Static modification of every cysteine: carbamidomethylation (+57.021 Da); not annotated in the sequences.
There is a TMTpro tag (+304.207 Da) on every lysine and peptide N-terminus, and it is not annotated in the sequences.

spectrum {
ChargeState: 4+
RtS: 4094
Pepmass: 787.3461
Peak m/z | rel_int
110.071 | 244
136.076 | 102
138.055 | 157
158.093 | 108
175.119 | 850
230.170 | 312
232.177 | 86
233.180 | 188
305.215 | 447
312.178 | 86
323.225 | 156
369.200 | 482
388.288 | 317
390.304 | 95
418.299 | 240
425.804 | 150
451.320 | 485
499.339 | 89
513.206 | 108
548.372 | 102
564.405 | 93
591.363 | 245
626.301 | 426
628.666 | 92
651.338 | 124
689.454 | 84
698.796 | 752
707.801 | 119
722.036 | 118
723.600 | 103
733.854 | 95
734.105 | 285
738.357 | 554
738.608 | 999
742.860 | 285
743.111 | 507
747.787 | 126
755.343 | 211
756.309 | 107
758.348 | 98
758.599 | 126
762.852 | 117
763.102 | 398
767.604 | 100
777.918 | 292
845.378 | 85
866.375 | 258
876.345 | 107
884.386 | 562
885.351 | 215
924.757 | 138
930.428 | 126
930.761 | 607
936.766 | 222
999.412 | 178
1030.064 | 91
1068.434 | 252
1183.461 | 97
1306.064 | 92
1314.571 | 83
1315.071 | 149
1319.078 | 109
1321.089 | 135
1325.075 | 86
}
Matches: {"LKFS[+79.9663]DEEDGRDS[+79.9663]DEEGAEGHR": "almost certain"}
Elemental formula: C111[13C]14H196N32[15N]4O54P2; Precursor mass error: +0.9 ppm; Explained intensity: 48%; Backbone bonds with an ion: 12 of 20; Protein's organism: Homo sapiens; Neutral mass: 3145.355 Da; Order not fixed by the main ion series: S4-D8, G9-S12, G16-A17
Interpreted peaks:
175.119  y(1) +R
312.178  y(2) +H
369.200  y(3) +G
626.301  y(6) +GAE
755.343  y(7) +E
884.386  y(8) +E
999.412  y(9) +D
747.787  y(13)(2+)
418.299  b(1) +L
425.804  b(2)(2+) +K
499.339  b(3)(2+) +F
1325.075  b(17)(2+)
158.093  y(1)-17
866.375  y(8)-18
1068.434  y(10)-98
1183.461  y(11)-98
698.796  y(13)-98(2+)
756.309  y(14)-98(2+)
885.351  y(16)-98(2+)
591.363  b(5)-98(2+)
777.918  b(8)-98(2+)
390.304  a(1)
762.852  p-98(4+)
110.071  immonium H
305.215  cleaved tag
763.102  p-98(4+)+i

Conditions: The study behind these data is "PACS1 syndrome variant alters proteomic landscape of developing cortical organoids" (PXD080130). The sample under study is from Homo sapiens. Recorded for this sample: material: cortical organoids. Protease for the digest: trypsin. Data were collected with HCD fragmentation on Orbitrap Fusion Lumos.